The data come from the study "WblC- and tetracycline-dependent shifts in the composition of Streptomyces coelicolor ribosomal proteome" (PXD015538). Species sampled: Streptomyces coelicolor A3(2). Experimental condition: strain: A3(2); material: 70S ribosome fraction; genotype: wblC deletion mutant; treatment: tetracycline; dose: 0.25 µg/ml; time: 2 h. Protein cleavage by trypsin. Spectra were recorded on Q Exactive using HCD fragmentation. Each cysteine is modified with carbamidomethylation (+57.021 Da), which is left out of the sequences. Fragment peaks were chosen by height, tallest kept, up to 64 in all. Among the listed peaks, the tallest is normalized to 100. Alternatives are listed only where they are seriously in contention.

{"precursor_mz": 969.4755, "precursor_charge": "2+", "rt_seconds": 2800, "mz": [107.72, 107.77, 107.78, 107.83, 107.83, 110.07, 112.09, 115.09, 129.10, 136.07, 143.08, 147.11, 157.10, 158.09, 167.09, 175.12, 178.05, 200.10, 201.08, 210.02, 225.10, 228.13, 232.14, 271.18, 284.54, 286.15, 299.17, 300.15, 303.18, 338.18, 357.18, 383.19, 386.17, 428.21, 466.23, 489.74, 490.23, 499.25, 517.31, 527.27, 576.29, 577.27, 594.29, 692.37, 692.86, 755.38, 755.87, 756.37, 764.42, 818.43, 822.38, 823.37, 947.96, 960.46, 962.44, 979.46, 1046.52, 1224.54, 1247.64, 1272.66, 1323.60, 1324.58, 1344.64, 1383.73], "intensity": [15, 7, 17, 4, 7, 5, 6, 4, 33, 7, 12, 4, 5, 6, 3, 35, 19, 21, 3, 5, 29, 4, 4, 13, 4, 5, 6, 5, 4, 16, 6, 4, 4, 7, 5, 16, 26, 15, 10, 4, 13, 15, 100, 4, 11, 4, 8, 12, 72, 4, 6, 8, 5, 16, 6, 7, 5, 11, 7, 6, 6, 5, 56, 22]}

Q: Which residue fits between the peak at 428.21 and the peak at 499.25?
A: The spacing comes out at 71.04. That corresponds to alanine (A), residue mass 71.04.

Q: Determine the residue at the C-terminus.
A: The residue is arginine (R).

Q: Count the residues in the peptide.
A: Its length is 19 residues.

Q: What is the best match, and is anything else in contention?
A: AAGVEAVVFDRGGN[+0.9840]QYAGR
Est. probability: 99%

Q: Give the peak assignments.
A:
* 112.09 = Imm-R-NH3
* 115.09 = a2
* 129.10 = internal GV-CO
* 136.07 = Imm-Y
* 143.08 = b2
* 157.10 = internal GV
* 158.09 = y1-NH3
* 175.12 = y1
* 200.10 = b3
* 201.08 = internal EA
* 228.13 = internal AGV
* 232.14 = y2
* 271.18 = a4
* 286.15 = y3-NH3
* 299.17 = b4
* 300.15 = internal VEA
* 303.18 = y3
* 357.18 = internal AGVE
* 428.21 = b5
* 466.23 = y4
* 490.23 = y9 2+
* 499.25 = b6
* 577.27 = y5-NH3
* 594.29 = y5
* 755.87 = y14 2+
* 756.37 = y14 2+ isotope
* 823.37 = y8
* 960.46 = parent-H2O 2+
* 962.44 = y9-NH3
* 979.46 = y9
* 1224.54 = y11-NH3
* 1323.60 = y12-NH3
* 1344.64 = b14

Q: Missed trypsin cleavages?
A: Count: 1. Location: after R11.

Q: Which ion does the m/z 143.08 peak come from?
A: The ion b2 gives the peak at m/z 143.08; it corresponds to the first 2 residues (AA), charge 1+.